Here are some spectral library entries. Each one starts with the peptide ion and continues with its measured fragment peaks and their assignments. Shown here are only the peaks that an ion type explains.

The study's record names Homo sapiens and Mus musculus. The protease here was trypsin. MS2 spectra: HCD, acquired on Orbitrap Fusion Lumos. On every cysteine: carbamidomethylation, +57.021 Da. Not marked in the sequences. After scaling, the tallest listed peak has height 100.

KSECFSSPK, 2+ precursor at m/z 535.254
  147.112[6] (y1)
  216.134[4] (b2)
  226.154[9] (y2-H2O)
  244.165[32] (y2)
  331.197[8] (y3)
  418.230[5] (y4)
  526.247[13] (parent-H2O++)
  526.739[33] (parent-NH3++)
  565.299[7] (y5)
  652.276[5] (b5)
  725.328[12] (y6)
  808.328[9] (b7-H2O)
  826.339[15] (b7)
  854.369[22] (y7)
  905.383[4] (b8-H2O)
  923.390[10] (b8)
  941.402[100] (y8)
Match probability: 0.99

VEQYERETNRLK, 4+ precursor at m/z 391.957
  147.113[6] (y1)
  201.124[19] (a2)
  229.119[6] (b2)
  403.552[7] (y9+++)
  450.258[5] (y7-NH3++)
  458.771[24] (y7++)
  514.287[16] (y8-H2O++)
  514.783[12] (y8-NH3++)
  523.292[39] (y8++)
  530.342[11] (y4)
  595.815[9] (y9-H2O++)
  596.306[21] (y9-NH3++)
  604.823[100] (y9++)
  631.390[9] (y5)
  660.339[36] (y10-NH3++)
  668.853[12] (y10++)
  760.432[5] (y6)
Match probability: 0.99

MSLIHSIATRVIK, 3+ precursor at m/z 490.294
  147.113[12] (y1)
  173.128[9] (int SL-CO)
  191.085[16] (a2)
  201.123[10] (int SL)
  219.080[13] (b2)
  225.098[8] (int HS)
  251.150[8] (int IH)
  314.154[11] (b3-H2O)
  451.267[10] (int SLIH)
  503.812[19] (y9-H2O++)
  512.817[73] (y9++)
  569.359[29] (y10++)
  616.414[10] (y5)
  625.901[29] (y11++)
  660.411[16] (y12-H2O++)
  669.418[100] (y12++)
  687.452[26] (y6)
  800.536[17] (y7)
  887.567[52] (y8)
  1024.626[19] (y9)
Match probability: 0.99